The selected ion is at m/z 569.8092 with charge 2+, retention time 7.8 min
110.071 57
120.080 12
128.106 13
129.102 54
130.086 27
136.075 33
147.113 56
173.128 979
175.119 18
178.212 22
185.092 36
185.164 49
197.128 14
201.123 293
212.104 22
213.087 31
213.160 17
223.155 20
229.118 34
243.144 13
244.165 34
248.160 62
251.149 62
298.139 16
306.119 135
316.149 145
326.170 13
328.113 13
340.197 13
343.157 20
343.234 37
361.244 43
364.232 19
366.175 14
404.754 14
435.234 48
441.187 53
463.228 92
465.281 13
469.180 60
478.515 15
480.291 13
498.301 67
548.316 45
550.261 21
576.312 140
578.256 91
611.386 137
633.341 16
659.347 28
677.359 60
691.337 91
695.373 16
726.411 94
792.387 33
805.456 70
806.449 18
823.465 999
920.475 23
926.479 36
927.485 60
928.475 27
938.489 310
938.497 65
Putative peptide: SLDPDLHLTK
ID confidence: 0.99
Alternative assignments: none
Modifications: none
Chemical formula: C50H83N13O17
Calculated mass: 1137.6030 Da
Precursor mass error: +0.8 ppm
Intensity explained: 73%
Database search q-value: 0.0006
Precursor neutral mass: 1137.604 Da
Annotation:
110.071 57 immonium H
120.080 12 ?
128.106 13 ?
129.102 54 y1-H2O
130.086 27 y1-NH3
136.075 33 ?
147.113 56 y1
173.128 979 a2
175.119 18 ?
178.212 22 ?
185.092 36 internal-DP-CO
185.164 49 ?
197.128 14 ?
201.123 293 b2
212.104 22 ?
213.087 31 internal-DP
213.160 17 ?
223.155 20 internal-LH-CO
229.118 34 internal-LD
243.144 13 ?
244.165 34 ?
248.160 62 y2
251.149 62 internal-LH
298.139 16 b3-H2O
306.119 135 ?
316.149 145 b3
326.170 13 internal-LDP
328.113 13 internal-DPD
340.197 13 ?
343.157 20 ?
343.234 37 y3-H2O
361.244 43 y3
364.232 19 internal-LHL
366.175 14 internal-DLH
404.754 14 ?
435.234 48 ?
441.187 53 ?
463.228 92 internal-PDLH
465.281 13 internal-LHLT
469.180 60 ?
478.515 15 ?
480.291 13 y4-H2O
498.301 67 y4
548.316 45 ?
550.261 21 ?
576.312 140 internal-PDLHL
578.256 91 ?
611.386 137 y5
633.341 16 ?
659.347 28 ?
677.359 60 internal-PDLHLT
691.337 91 ?
695.373 16 ?
726.411 94 y6
792.387 33 ?
805.456 70 y7-H2O
806.449 18 ?
823.465 999 y7
920.475 23 y8-H2O
926.479 36 ?
927.485 60 ?
928.475 27 ?
938.489 310 ?
938.497 65 y8

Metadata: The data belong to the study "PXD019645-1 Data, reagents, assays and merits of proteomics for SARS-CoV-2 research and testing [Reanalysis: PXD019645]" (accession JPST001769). Cleavage enzyme: trypsin. The data come from Orbitrap Fusion Lumos.